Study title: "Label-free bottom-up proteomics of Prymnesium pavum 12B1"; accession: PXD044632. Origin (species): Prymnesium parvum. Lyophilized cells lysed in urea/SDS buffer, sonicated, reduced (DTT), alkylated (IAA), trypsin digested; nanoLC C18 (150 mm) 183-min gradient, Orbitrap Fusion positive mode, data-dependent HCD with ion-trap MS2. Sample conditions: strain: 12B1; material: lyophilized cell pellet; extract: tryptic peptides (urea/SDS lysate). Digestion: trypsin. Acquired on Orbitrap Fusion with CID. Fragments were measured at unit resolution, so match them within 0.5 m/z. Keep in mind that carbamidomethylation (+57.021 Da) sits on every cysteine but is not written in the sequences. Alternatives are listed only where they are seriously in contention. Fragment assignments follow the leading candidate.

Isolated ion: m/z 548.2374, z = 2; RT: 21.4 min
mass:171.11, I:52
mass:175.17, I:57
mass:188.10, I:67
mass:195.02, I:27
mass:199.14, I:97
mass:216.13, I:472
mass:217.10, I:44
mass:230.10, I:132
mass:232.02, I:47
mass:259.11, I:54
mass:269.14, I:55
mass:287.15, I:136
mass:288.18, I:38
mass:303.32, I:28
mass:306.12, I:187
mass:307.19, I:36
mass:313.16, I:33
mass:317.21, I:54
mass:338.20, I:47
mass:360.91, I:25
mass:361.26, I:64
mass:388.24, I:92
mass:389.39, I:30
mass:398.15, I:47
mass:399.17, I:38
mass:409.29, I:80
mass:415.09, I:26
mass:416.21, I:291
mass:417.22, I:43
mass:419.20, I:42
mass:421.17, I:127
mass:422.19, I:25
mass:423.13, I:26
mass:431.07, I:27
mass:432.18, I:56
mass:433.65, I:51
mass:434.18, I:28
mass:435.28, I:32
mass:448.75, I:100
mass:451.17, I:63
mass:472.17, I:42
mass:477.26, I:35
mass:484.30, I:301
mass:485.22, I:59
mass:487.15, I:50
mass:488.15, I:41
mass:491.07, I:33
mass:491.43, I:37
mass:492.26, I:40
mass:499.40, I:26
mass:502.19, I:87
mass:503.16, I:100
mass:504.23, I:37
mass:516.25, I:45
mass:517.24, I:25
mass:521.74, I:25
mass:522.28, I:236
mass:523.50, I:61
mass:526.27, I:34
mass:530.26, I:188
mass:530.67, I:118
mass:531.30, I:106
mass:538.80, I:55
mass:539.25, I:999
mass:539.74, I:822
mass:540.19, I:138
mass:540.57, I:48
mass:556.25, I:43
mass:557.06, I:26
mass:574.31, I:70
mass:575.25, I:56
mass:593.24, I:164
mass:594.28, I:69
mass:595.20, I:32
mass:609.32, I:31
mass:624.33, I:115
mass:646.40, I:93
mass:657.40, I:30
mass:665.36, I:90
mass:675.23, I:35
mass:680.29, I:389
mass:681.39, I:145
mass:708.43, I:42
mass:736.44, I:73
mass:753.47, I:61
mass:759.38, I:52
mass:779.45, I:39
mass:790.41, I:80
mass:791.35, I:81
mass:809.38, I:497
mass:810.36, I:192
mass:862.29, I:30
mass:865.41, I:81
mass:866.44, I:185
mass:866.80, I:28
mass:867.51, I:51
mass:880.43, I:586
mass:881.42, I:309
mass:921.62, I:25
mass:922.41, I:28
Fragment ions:
m/z 539.25: prec-H2O 2+
m/z 880.43: y(8)
m/z 809.38: y(7)
m/z 216.13: b(2)
m/z 680.29: y(6)
m/z 881.42: y(8) 13C
m/z 416.21: b(4)
m/z 522.28: y(4)
m/z 810.36: y(7) 13C
m/z 306.12: y(2)
m/z 593.24: y(5)
m/z 681.39: y(6) 13C
m/z 287.15: b(3)
m/z 421.17: y(3)
m/z 503.16: b(5)
m/z 199.14: b(2)-NH3
m/z 388.24: a(4)
m/z 791.35: y(7)-H2O
m/z 790.41: b(8)
m/z 574.31: b(6)
m/z 594.28: y(5) 13C
m/z 188.10: a(2)
m/z 175.17: y(1)
m/z 269.14: b(3)-H2O
m/z 259.11: a(3)
m/z 398.15: b(4)-H2O
m/z 556.25: b(6)-H2O
m/z 417.22: b(4) 13C
m/z 675.23: b(7)
m/z 422.19: y(3) 13C
Likeliest peptide: NTAESATDMR (confidence 99%)
Mods: none; Formula: C41H70N14O19S; Intensity explained: 54%; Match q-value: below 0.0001